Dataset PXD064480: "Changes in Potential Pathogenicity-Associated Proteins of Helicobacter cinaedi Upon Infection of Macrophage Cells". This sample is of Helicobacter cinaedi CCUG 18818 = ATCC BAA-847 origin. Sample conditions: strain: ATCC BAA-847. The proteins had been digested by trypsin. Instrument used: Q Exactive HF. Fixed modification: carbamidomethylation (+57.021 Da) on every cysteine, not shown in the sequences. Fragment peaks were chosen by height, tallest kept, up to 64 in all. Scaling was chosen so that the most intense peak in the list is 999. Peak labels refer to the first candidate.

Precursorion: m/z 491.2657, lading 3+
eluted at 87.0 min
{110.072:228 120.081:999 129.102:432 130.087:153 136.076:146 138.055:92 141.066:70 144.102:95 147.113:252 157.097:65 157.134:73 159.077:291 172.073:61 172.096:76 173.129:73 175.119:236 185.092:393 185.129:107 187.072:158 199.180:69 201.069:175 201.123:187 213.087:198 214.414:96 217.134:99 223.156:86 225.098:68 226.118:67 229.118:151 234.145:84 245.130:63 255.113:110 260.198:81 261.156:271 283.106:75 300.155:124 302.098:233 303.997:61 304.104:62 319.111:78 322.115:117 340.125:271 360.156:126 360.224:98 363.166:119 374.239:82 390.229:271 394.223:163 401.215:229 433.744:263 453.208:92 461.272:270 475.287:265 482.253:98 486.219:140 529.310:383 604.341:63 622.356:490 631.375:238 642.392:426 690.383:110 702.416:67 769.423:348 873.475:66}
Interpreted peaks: 147.113 = y1 +K, 261.156 = y2 +N, 360.224 = y3 +V, 461.272 = y4 +T, 631.375 = y6 +GI, 702.416 = y7 +A, 873.475 = y9 +GN, 529.310 = y11++ +AL, 187.072 = b2 +DA, 302.098 = b3 +D, 486.219 = b5 +LA, 129.102 = y1-H2O, 130.087 = y1-NH3, 159.077 = a2, 300.155 = int ADL
Matches:
#1 DADLALGNAGITVNK (confidence 0.99)
PTMs: none
Chemical formula: C62H106N18O23
Monoisotopic mass: 1470.7678 Da
Bonds covered: 11 of 14
From protein: Serine hydroxymethyltransferase (glyA, A0ABN0BBL3)
Organism: Helicobacter cinaedi